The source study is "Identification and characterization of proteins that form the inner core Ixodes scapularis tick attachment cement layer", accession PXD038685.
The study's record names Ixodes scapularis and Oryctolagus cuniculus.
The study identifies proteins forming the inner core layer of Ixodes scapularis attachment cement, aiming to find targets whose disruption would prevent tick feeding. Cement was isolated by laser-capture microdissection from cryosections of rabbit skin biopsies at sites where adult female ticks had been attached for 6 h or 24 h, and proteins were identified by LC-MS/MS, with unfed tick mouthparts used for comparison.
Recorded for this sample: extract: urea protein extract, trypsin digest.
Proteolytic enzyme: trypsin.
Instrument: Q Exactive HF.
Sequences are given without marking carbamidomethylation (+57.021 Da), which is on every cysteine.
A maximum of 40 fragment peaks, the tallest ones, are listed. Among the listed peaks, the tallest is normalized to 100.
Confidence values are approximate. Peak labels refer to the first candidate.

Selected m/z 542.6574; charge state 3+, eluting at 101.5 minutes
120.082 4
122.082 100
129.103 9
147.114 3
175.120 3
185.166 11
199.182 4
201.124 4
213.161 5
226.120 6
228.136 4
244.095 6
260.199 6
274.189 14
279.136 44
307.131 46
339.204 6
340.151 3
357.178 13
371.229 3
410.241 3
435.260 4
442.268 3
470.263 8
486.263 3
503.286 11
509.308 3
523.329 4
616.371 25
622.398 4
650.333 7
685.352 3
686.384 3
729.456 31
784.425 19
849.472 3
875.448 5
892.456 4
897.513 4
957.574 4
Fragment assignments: 129.103 y_1-H2O, 147.114 y_1, 260.199 y_2, 339.204 b_3-H2O, 357.178 int(LQD), 371.229 y_3-H2O, 410.241 b_4-H2O, 442.268 int(KEAL), 470.263 int(LQDI), 486.263 y_4-NH3, 503.286 y_4, 523.329 b_5-H2O, 616.371 y_5, 729.456 y_6, 784.425 b_7, 897.513 b_8, 957.574 y_8
Leading candidate: VKEALQDILLNEIK
Posterior probability: 99%
Mods: none; Mass error: +6.4 ppm; Matched intensity: 35%; Bond coverage: 7 of 13; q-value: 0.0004; Source protein: Putative salivary secreted protein (Q4PN29); Protein's organism: Ixodes scapularis; Residues the ladder does not order: V1-Q6, N11-E12